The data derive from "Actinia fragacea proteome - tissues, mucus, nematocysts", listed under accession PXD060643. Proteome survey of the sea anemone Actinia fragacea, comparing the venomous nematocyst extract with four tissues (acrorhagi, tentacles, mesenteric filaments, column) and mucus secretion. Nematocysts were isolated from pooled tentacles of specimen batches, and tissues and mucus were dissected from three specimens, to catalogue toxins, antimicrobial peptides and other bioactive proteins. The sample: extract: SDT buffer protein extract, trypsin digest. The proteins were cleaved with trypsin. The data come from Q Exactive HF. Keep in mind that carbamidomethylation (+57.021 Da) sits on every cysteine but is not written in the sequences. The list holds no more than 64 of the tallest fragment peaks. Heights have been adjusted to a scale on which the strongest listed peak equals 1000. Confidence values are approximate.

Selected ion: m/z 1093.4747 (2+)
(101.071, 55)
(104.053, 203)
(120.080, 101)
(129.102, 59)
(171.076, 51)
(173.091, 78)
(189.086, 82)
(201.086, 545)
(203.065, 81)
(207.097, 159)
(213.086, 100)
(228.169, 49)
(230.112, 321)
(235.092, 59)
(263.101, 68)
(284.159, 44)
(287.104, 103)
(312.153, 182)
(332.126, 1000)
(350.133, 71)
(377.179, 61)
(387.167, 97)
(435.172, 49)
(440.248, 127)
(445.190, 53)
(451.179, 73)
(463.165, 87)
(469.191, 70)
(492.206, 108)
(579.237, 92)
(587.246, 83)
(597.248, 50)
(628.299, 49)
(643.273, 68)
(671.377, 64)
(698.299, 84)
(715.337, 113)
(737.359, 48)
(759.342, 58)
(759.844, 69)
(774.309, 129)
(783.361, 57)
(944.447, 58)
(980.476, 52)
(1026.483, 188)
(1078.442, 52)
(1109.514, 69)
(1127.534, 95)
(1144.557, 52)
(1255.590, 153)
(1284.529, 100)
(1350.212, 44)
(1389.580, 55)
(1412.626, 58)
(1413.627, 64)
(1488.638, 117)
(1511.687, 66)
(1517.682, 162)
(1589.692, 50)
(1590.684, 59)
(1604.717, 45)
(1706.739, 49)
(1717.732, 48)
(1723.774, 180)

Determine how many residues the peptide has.
The peptide is 20 residues long.

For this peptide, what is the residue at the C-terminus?
Threonine, T.

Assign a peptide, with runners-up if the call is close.
AEMMPDVKPDMSGVTQFDST [very strong]

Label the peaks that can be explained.
b3 = 332.126; b2 = 201.086; int. TQ = 230.112; imm(M) = 104.053; int. PDV = 312.153; y16 = 1723.774; y2 = 207.097; b7 = 774.309; int. PDVK = 440.248; b14 = 1488.638; int. TQFD = 492.206; imm(F) = 120.080; int. PD = 213.086; y12 = 1284.529; y5-H2O = 579.237; b4 = 463.165; y6 = 698.299; int. PDMSGV = 587.246; y2-H2O = 189.086; int. DS = 203.065; a2 = 173.091; y4-H2O = 451.179; int. FDS = 350.133; y4 = 469.191; int. FD = 263.101; y14 = 1511.687; y13 M+1 = 1413.627; int. TQF = 377.179; b15 M+1 = 1590.684; y13 = 1412.626; b13 = 1389.580; imm(Q) = 101.071; y5 = 597.248; b15 = 1589.692; y16-NH3 = 1706.739; a4 = 435.172; int. VK = 228.169; b16 = 1717.732

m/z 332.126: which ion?
That's b3 at m/z 332.126, in other words the first 3 residues (AEM), charge 1+.